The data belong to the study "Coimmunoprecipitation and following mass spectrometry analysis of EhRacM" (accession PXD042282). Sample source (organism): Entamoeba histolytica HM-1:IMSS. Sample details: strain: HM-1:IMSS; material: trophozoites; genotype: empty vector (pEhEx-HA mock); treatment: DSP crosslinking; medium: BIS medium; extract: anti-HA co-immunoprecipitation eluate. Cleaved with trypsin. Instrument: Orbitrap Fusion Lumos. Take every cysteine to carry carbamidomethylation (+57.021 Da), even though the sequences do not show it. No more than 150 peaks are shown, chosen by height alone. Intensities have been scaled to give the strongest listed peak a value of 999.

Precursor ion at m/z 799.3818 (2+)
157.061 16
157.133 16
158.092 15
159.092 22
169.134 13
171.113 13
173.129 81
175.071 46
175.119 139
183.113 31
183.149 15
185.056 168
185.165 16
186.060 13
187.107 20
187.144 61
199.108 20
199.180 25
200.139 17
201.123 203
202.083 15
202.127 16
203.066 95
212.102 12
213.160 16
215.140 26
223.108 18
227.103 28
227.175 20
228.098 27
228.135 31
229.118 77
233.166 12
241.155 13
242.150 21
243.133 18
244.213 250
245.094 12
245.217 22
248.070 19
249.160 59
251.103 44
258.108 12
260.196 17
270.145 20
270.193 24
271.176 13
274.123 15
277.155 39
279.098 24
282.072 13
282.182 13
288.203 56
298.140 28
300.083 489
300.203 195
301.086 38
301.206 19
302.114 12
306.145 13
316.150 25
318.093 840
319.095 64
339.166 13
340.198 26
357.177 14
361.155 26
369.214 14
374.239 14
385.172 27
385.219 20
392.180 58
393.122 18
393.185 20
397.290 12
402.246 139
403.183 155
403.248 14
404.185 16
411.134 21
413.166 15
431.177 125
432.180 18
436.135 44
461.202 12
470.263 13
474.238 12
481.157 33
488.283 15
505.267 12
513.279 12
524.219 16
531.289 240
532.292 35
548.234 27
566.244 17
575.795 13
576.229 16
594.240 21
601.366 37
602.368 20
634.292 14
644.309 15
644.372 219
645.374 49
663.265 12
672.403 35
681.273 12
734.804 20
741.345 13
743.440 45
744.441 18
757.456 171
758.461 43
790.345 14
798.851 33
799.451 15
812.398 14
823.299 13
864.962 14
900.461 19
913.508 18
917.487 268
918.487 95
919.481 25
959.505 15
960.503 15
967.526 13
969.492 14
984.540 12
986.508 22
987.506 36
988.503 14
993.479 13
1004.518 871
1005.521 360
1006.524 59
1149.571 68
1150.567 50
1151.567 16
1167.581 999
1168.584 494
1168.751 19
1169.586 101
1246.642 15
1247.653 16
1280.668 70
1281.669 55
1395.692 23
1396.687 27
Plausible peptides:
  DSDIYSCLLENLR: confident, 99%
Mods: only the fixed ones
Cleavages seen: 11 of 12
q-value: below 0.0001
Neutral mass: 1596.749 Da
Order not shown by the fragments: D1-S2
Explained peaks: y1-NH3+ 158.092; a2+ 175.071; y1+ 175.119; b2-H2O+ 185.056; b2-H2O+ isotope 186.060; int LL-CO 199.180; int NL-CO 200.139; int DI-CO 201.123; int DI-CO isotope 202.127; b2+ 203.066; int LE-CO 215.140; int YS-CO 223.108; int LL 227.175; int NL 228.135; int DI 229.118; int LE 243.133; int SC 248.070; int IY-CO 249.160; int YS 251.103; y2-H2O+ 270.193; y2-NH3+ 271.176; int CL 274.123; int IY 277.155; y2+ 288.203; int SDI-H2O 298.140; b3-H2O+ 300.083; b3-H2O+ isotope 301.086; int SDI 316.150; b3+ 318.093; b3+ isotope 319.095; int LEN-H2O 339.166; int LEN 357.177; int SCL 361.155; y3-NH3+ 385.219; int DIY 392.180; int YSC-H2O 393.122; int DIY isotope 393.185; y3+ 402.246; a4+ 403.183; y3+ isotope 403.248; a4+ isotope 404.185; int YSC 411.134; b4-H2O+ 413.166; b4+ 431.177; b4+ isotope 432.180; int LLEN 470.263; int SCLL 474.238; y4-H2O+ 513.279; int IYSC 524.219; y4+ 531.289; y4+ isotope 532.292; a5+ 566.244; b5-H2O+ 576.229; b5+ 594.240; y5+ 644.372; y5+ isotope 645.374; b6-H2O+ 663.265; b6+ 681.273; y6+ 757.456; y6+ isotope 758.461; b7-H2O+ 823.299; y7-NH3+ 900.461; y7+ 917.487; y7+ isotope 918.487; y8-H2O+ 986.508; y8+ 1004.518; y8+ isotope 1005.521; y8+ 2nd isotope 1006.524; y9-H2O+ 1149.571; y9-H2O+ isotope 1150.567; y9-H2O+ 2nd isotope 1151.567; y9+ 1167.581; y9+ isotope 1168.584; y9+ 2nd isotope 1169.586; y10+ 1280.668; y10+ isotope 1281.669; y11+ 1395.692; y11+ isotope 1396.687